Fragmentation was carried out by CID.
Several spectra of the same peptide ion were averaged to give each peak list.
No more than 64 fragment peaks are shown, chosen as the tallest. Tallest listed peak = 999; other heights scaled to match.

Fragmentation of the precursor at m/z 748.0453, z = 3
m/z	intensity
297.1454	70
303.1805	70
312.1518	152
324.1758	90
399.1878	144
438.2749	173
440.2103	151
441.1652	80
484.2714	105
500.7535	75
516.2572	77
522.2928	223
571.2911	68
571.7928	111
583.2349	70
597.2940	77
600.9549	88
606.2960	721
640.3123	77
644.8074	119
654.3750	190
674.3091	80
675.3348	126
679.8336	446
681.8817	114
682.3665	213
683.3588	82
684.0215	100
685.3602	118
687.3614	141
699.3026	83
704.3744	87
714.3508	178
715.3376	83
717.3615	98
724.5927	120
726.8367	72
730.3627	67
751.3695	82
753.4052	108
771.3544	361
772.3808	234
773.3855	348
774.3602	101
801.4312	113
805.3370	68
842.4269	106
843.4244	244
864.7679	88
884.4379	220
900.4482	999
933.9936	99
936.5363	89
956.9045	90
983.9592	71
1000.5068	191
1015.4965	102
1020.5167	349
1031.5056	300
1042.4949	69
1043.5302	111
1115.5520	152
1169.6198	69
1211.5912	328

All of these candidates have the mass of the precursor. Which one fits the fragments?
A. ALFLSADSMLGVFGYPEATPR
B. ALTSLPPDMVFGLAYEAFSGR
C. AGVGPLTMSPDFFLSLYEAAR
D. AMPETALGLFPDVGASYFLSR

Best fit: D
Matching b and y ions: 1 for A, 1 for B, 0 for C and 13 for D.

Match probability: 99%
Labelled peaks: 522.2928 = y(4), 685.3602 = y(5), 772.3808 = y(6), 843.4244 = y(7), 900.4482 = y(8), 1211.5912 = y(11), 606.2960 = y(11)^2, 679.8336 = y(12)^2, 1020.5167 = y(19)^2, 714.3508 = b(7), 771.3544 = b(8), 884.4379 = b(9), 1031.5056 = b(10), 597.2940 = y(11)-H2O^2, 583.2349 = b(6)-H2O, 312.1518 = internal PDV, 399.1878 = internal PETA, 440.2103 = internal PDVGA